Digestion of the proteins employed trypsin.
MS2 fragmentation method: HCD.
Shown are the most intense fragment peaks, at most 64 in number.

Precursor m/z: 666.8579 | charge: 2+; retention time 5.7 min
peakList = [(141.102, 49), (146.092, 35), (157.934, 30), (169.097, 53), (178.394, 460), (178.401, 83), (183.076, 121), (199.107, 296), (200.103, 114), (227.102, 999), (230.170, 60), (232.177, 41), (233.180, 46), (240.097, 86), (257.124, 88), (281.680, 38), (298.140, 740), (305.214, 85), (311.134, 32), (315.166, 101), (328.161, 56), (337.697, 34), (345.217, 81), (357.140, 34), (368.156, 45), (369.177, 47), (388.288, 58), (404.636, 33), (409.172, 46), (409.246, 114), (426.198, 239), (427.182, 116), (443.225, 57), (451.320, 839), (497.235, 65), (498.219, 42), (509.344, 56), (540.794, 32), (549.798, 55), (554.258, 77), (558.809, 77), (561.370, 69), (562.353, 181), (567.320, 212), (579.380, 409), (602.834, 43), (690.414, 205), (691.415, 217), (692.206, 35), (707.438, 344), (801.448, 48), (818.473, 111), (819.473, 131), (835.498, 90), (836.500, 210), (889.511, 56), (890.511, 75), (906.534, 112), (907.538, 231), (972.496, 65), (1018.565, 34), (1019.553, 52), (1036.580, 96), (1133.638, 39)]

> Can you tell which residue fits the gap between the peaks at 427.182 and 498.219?
Here the gap is 71.037, a match for alanine (A) with its residue mass of 71.037.

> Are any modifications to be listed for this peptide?
Modified: yes (acetylation on the N-terminus and a TMTpro tag on K9).

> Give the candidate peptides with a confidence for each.
(+42.01)-SAPEAQQQK(+304.21) (prob. 99%)

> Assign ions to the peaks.
451.320 [y1]; 579.380 [y2]; 707.438 [y3]; 835.498 [y4]; 906.534 [y5]; 298.140 [b3]; 427.182 [b4]; 498.219 [b5]; 561.370 [y2-18]; 562.353 [y2-17]; 690.414 [y3-17]; 818.473 [y4-17]; 889.511 [y5-17]; 183.076 [b2-18]; 409.172 [b4-18]; 328.161 [int. AQQ]; 369.177 [int. APEA]; 426.198 [int. PEAQ]; 554.258 [int. PEAQQ]; 305.214 [cleaved tag]

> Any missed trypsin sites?
No missed sites.

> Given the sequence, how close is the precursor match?
Calculation gives m/z 666.8576, hence an error of +0.5 ppm.

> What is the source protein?
Small ribosomal subunit protein uS5 (RPS2, P25443), residues 2 to 10.

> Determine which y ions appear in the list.
y1, y2, y3, y4 and y5.